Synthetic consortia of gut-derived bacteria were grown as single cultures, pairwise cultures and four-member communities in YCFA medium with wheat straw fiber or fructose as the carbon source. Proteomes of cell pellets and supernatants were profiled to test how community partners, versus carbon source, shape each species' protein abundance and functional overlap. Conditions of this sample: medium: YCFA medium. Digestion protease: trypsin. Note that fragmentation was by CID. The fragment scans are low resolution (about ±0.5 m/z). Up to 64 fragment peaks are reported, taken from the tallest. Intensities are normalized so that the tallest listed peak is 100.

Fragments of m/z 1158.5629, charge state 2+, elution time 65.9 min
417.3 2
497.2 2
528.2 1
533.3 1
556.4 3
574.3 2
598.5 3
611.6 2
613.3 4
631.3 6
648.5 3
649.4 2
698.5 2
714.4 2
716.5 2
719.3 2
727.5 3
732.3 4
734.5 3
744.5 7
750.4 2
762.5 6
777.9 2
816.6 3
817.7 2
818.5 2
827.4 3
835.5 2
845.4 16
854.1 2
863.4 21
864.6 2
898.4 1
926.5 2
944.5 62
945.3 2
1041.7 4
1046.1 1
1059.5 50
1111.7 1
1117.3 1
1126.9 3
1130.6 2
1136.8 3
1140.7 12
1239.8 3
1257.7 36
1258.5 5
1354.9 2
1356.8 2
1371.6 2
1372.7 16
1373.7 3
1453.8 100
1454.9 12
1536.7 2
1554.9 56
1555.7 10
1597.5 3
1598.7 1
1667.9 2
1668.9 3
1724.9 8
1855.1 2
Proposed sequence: ELGEYGITPVVVDPQADADEAK
Match probability: 99%
Alternative assignments: n/a
Theoretical neutral mass: 2315.1169 Da
Error: -2.4 ppm
Bond coverage: 11 of 21
Precursor neutral mass: 2315.111 Da
Stretches of unproven order: E1-Y5, P14-Q15, A18-K22
Annotation: y5 (533.3), b5-H2O (574.3), y6 (648.5), y7 (719.3), y14++ (727.5), a7 (734.5), b7-H2O (744.5), b7 (762.5), a8 (835.5), b8-H2O (845.4), y17-H2O++ (854.1), b8 (863.4), b8 13C (864.6), y9-H2O (926.5), y9 (944.5), y9 13C (945.3), b10-H2O (1041.7), y10 (1059.5), b11-H2O (1140.7), b12-H2O (1239.8), y12 (1257.7), y12 13C (1258.5), y13 (1356.8), b13 (1372.7), b13 13C (1373.7), y14 (1453.8), y14 13C (1454.9), y15 (1554.9), y15 13C (1555.7), y16 (1667.9), b16 (1668.9), y17 (1724.9)